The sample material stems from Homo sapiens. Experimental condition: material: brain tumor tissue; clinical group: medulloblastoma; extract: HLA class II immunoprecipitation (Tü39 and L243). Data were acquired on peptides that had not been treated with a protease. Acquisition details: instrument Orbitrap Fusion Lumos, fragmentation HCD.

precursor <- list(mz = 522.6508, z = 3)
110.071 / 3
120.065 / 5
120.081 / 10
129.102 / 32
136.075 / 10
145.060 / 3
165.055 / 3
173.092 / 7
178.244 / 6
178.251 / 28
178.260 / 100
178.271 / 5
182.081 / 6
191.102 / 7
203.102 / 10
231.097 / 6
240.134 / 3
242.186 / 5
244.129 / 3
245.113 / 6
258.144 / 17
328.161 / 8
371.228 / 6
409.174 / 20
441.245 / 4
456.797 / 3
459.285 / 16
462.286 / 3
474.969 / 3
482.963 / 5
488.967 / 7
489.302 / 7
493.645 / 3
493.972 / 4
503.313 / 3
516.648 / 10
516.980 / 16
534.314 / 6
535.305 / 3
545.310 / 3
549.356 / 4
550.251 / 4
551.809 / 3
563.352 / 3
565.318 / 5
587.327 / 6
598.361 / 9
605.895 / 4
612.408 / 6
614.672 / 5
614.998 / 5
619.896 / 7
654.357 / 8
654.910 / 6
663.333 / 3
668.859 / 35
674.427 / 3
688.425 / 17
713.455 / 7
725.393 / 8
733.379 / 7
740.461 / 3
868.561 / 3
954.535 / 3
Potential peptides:
#1 SGLLKLTKANVIHAT 0.99
PTMs: none
Intensity explained: 29%
Bonds covered: 12 of 14
Species: Homo sapiens
Fragment annotation: 120.065 = y(1), 191.102 = y(2), 328.161 = y(3), 441.245 = y(4), 654.357 = y(6), 725.393 = y(7), 954.535 = y(9), 534.314 = y(10)++, 598.361 = y(11)++, 145.060 = b(2), 258.144 = b(3), 371.228 = b(4), 612.408 = b(6), 713.455 = b(7), 456.797 = b(9)++, 563.352 = b(11)++, 619.896 = b(12)++, 688.425 = b(13)++, 173.092 = y(2)-H2O, 240.134 = b(3)-H2O, 516.648 = precursor-H2O+++, 516.980 = precursor-NH3+++, 110.071 = imm H